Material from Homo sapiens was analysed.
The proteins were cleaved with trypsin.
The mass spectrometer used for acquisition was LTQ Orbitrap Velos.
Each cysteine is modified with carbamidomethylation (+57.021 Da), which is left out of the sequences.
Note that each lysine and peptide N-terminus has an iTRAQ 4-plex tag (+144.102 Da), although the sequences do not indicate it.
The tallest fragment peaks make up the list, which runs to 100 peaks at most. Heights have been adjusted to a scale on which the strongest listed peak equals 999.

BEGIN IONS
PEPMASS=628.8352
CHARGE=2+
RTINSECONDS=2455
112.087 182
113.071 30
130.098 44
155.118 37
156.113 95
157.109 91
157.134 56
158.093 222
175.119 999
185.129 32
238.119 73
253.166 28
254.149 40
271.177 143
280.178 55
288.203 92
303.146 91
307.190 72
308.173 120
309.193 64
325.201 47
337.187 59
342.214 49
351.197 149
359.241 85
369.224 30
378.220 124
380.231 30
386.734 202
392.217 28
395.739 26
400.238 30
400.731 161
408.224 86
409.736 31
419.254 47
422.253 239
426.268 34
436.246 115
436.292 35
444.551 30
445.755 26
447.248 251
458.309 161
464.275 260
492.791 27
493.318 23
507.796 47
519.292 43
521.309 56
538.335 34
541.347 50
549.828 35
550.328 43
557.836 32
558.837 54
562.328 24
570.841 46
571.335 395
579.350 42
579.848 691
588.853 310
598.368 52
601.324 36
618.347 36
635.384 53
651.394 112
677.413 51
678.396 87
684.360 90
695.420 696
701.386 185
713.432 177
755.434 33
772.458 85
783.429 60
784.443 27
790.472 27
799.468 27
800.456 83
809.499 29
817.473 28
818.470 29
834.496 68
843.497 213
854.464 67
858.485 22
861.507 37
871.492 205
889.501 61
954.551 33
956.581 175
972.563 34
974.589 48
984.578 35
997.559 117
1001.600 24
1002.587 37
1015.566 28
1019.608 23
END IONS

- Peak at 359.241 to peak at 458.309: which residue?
  Observed 99.068, residue mass 99.068, matched to valine (V).

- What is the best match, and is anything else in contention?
  YRPGT(ph)VALR
Reliability: 99%
Also possible: -

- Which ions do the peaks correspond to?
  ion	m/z
R-NH3 immonium	112.087
y1-H2O	157.109
AL-CO internal	157.134
y1-NH3	158.093
y1	175.119
AL internal	185.129
y2-NH3	271.177
a1	280.178
y2	288.203
b1	308.173
y3-NH3	342.214
b5-H3PO4 2+	351.197
y3	359.241
b6-H3PO4 2+	400.731
y8-H3PO4 2+	426.268
b7-H3PO4 2+	436.246
b2-NH3	447.248
y4	458.309
b2	464.275
b8-H3PO4 2+	492.791
y5-H3PO4	541.347
precursor-H3PO4 2+	579.848
y6-H3PO4	598.368
b4-NH3	601.324
b4	618.347
y7-H3PO4	695.420
b5-H3PO4	701.386
b6-H3PO4	800.456
b7-H3PO4	871.492
b8-H3PO4	984.578

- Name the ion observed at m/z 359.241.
  At m/z 359.241: y3, corresponding to the last 3 residues (ALR), charge 1+.

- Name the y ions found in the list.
  y1, y2, y3 and y4.

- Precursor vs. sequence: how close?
  The calculated m/z equals 628.8353; accordingly, the error equals -0.1 ppm.

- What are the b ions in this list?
  b1, b2 and b4.